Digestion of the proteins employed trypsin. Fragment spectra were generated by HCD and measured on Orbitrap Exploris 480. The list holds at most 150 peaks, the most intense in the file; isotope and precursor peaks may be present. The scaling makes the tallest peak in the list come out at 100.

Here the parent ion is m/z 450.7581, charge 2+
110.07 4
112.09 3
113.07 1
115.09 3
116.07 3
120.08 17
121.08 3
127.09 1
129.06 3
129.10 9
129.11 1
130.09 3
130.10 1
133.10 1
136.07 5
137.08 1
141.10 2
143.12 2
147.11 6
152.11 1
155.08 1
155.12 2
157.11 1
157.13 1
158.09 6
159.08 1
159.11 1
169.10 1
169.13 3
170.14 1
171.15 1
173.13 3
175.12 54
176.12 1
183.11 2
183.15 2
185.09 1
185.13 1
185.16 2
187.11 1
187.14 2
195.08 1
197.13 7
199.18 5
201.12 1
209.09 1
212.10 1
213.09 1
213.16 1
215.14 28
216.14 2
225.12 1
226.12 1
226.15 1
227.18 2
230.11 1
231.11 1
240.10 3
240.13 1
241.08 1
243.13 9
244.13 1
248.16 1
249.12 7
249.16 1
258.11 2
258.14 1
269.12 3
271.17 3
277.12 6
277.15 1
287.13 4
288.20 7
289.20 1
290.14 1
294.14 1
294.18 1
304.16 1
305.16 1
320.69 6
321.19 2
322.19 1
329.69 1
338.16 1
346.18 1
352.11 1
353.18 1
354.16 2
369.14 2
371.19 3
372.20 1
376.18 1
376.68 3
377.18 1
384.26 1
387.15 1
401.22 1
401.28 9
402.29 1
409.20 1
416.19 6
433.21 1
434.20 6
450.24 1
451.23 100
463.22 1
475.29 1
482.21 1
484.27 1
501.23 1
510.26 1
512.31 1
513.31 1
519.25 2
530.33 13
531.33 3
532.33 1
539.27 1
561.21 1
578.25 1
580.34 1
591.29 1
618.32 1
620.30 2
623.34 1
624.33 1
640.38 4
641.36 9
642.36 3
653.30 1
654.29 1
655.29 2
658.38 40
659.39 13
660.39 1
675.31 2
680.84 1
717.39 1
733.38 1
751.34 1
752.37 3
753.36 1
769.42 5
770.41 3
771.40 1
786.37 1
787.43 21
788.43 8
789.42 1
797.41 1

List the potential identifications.
LEQELLR - 0.98

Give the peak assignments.
112.09 [Imm-R-NH3]; 129.11 [Imm-R]; 157.11 [y1-H2O]; 158.09 [y1-NH3]; 175.12 [y1]; 176.12 [y1 iso1]; 199.18 [LL-CO internal]; 215.14 [a2]; 216.14 [a2 iso1]; 225.12 [b2-H2O]; 227.18 [LL internal]; 240.10 [EQ-H2O internal]; 243.13 [b2]; 258.11 [EQ internal]; 271.17 [y2-NH3]; 288.20 [y2]; 289.20 [y2 iso1]; 320.69 [y5-H2O²⁺]; 321.19 [y5-H2O²⁺ iso1]; 329.69 [y5²⁺]; 353.18 [b3-H2O]; 354.16 [b3-NH3]; 369.14 [EQE-H2O internal]; 371.19 [b3]; 372.20 [b3 iso1]; 384.26 [y3-NH3]; 387.15 [EQE internal]; 401.28 [y3]; 402.29 [y3 iso1]; 484.27 [QELL internal]; 530.33 [y4]; 531.33 [y4 iso1]; 532.33 [y4 iso2]; 640.38 [y5-H2O]; 641.36 [y5-NH3]; 642.36 [y5-NH3 iso1]; 658.38 [y5]; 659.39 [y5 iso1]; 660.39 [y5 iso2]; 769.42 [y6-H2O]; 770.41 [y6-H2O iso1]; 787.43 [y6]; 788.43 [y6 iso1]

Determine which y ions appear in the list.
y1, y2, y3, y4, y5 and y6.

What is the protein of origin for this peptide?
Coiled-coil domain-containing protein 137 (CCDC137, Q6PK04), residues 187 to 193; the same sequence is also encoded elsewhere (other genes: 1).

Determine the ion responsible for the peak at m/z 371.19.
The ion b3 accounts for m/z 371.19: the first 3 residues (LEQ), charge 1+.